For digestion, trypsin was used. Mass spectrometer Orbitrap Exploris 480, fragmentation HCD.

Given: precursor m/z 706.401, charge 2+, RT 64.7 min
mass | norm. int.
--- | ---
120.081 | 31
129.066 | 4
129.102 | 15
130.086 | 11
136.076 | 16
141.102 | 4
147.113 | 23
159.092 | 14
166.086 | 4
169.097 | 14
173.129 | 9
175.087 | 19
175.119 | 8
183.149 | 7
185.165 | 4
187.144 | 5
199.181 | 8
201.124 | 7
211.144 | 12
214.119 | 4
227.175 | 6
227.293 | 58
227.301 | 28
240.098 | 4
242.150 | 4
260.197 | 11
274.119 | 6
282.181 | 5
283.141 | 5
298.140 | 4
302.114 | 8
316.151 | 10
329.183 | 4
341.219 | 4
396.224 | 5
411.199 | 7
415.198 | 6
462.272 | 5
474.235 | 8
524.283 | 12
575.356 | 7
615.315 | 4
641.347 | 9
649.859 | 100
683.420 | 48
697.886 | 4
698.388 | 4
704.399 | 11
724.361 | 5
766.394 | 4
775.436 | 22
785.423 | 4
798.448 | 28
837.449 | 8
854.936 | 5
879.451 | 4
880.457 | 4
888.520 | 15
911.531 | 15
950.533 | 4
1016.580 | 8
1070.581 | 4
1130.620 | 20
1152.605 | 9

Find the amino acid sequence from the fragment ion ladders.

The neutral mass is 1410.787 Da for the 2+ precursor at m/z 706.401.

y ions: C-terminus first, starting mass water plus a proton (19.018):
y1 147.113: +128.095 = K
y2 260.197: +113.084 = L/I
y 462.272: +202.075 = a gap that could be A + M, or C + V, or D + S
y 575.356: +113.084 = L/I
y 704.399: +129.043 = E
y 775.436: +71.037 = A
y 888.520: +113.084 = L/I
y 1016.580: +128.060 = Q
y 1130.620: +114.040 = N
MH+ - last y ion: 281.17 = an open gap

Start at 1.007 (a proton) and follow the b series from the N-terminus:
b2 211.144: +210.137 = a gap that could be L/I + P
b3 282.181: +71.037 = A
b4 396.224: +114.043 = N
b5 524.283: +128.059 = Q
b 837.449: +313.166 = an open gap
b 950.533: +113.084 = L/I
b 1152.605: +202.072 = a gap that could be A + M, or C + V, or D + S
Remainder from the last b ion to MH+ minus water: 241.18 = a gap that could be K + L/I

Result: {210.137}ANQLAEL{202.072}LK, incomplete where a mass is shown. Mass does not tell L from I, so L stands for either.

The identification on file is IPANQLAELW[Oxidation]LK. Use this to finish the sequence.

210.137 Da is IP, whose residues add up to 210.137.
202.072 Da is W[Oxidation], whose residues add up to 202.074.
Calculated mass 1410.787 Da; observed 1410.787 Da.

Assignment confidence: 0.90
What each peak is: {"y1": 147.11, "y2": 260.20, "y3": 462.27, "y4": 575.36, "y5": 704.40, "y6": 775.44, "y7": 888.52, "y8": 1016.58, "y9": 1130.62, "y11^2+": 649.86, "b2": 211.14, "b3": 282.18, "b4": 396.22, "b5": 524.28, "b8": 837.45, "b9": 950.53, "b10": 1152.61, "y1-H2O": 129.10, "y1-NH3": 130.09, "y11-NH3^2+": 641.35, "a2": 183.15, "p-NH3^2+": 697.89, "int(PA-CO)": 141.10, "int(PA)": 169.10, "int(QL)": 242.15, "int(PAN)": 283.14, "int(PANQ)": 411.20, "Imm-W": 159.09, "p-NH3^2+ 13C": 698.39}